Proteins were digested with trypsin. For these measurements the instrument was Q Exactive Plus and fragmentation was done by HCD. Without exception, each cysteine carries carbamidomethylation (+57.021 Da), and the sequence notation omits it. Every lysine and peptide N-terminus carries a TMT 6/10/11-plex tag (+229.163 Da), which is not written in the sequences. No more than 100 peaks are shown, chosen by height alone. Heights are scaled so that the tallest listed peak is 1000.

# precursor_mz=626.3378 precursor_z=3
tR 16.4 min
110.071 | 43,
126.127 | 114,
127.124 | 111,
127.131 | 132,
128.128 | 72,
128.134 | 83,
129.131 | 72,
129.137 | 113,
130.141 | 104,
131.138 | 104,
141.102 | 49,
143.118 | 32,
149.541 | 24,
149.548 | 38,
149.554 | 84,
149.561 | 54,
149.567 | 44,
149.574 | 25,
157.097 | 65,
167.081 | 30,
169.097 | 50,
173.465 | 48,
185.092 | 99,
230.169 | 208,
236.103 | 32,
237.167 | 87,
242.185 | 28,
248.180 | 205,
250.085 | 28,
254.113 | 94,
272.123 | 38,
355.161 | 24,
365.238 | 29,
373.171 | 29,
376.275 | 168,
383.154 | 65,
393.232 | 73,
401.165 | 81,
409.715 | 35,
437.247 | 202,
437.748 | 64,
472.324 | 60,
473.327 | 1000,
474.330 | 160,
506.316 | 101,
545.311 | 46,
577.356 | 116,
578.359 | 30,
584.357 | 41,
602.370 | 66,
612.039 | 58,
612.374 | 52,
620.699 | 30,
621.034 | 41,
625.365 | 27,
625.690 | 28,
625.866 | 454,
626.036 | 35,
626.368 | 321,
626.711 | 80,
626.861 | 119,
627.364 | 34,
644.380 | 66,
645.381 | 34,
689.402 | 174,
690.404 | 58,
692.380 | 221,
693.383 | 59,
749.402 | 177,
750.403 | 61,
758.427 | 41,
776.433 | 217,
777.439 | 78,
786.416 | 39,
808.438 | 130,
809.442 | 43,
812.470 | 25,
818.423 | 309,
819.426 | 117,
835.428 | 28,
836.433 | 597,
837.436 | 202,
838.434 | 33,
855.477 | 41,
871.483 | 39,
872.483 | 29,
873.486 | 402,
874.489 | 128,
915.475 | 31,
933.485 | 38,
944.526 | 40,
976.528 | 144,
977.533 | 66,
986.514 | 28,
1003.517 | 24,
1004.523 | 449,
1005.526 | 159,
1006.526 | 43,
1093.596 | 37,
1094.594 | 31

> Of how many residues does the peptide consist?
Its length is 14 residues.

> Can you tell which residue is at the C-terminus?
Lysine (K)

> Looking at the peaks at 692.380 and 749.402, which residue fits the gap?
Here the gap is 57.022, a match for glycine (G) with its residue mass of 57.021.

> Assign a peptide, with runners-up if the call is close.
YLADGSPAPSSEPK (0.99)

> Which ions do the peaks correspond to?
reporter ion at 126.13, reporter ion at 127.12, reporter ion at 127.13, reporter ion at 128.13, reporter ion at 128.13, reporter ion at 129.13, reporter ion at 129.14, reporter ion at 130.14, reporter ion at 131.14, internal-PA-CO at 141.10, internal-SP-CO at 157.10, internal-SP-H2O at 167.08, internal-PA at 169.10, internal-SP at 185.09, intact tag at 230.17, y2++ at 237.17, internal-PSS-H2O at 254.11, internal-PSS at 272.12, a1+ at 365.24, y1+ at 376.28, b1+ at 393.23, internal-PSSE at 401.17, y6++ at 437.25, y6++ 13C at 437.75, y2+ at 473.33, y2+ 13C at 474.33, b2+ at 506.32, b3+ at 577.36, b3+ 13C at 578.36, y3-H2O+ at 584.36, y3+ at 602.37, y4+ at 689.40, y4+ 13C at 690.40, b4+ at 692.38, b4+ 13C at 693.38, b5+ at 749.40, b5+ 13C at 750.40, y5-H2O+ at 758.43, y5+ at 776.43, y5+ 13C at 777.44, a6+ at 808.44, a6+ 13C at 809.44, b6-H2O+ at 818.42, b6-H2O+ 13C at 819.43, b6+ at 836.43, b6+ 13C at 837.44, b6+ 13C2 at 838.43, y6-H2O+ at 855.48, y6+ at 873.49, y6+ 13C at 874.49, b7-H2O+ at 915.48, b7+ at 933.49, y7+ at 944.53, a8+ at 976.53, a8+ 13C at 977.53, b8-H2O+ at 986.51, b8+ at 1004.52, b8+ 13C at 1005.53, b8+ 13C2 at 1006.53

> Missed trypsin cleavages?
Zero missed sites.